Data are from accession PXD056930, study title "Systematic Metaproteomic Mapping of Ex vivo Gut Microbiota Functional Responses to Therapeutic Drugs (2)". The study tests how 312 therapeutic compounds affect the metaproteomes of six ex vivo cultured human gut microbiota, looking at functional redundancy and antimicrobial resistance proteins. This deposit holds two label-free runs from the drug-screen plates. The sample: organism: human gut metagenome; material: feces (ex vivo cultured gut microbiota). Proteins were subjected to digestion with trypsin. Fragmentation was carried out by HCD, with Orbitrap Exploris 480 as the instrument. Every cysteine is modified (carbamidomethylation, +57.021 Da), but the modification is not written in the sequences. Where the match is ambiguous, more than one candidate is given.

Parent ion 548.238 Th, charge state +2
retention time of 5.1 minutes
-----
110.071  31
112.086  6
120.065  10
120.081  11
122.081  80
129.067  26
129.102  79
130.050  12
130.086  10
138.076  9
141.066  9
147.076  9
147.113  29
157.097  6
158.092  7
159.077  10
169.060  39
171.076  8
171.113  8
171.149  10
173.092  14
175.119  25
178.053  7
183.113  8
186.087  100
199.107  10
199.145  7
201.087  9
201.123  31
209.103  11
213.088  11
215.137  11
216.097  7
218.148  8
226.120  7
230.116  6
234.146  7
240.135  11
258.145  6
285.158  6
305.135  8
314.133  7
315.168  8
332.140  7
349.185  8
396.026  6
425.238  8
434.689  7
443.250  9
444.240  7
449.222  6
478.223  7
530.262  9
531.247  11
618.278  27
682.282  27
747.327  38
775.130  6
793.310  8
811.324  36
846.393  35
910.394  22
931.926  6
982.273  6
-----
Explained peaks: 175.12 = y1 +R | 349.19 = y3 +SS | 478.22 = y4 +E | 682.28 = y6 +GM(ox) | 811.32 = y7 +E | 910.39 = y8 +V | 186.09 = b2 +GQ | 285.16 = b3 +V | 747.33 = y7-CH4SO | 793.31 = y7-H2O | 846.39 = y8-CH4SO | 169.06 = b2-NH3 | 158.09 = a2 | 112.09 = Imm-R-NH3
Top hit: GQVEGM(ox)ESSR 0.99
Molecular formula: C41H70N14O19S; Monoisotopic mass: 1094.4662 Da; Matched intensity: 35%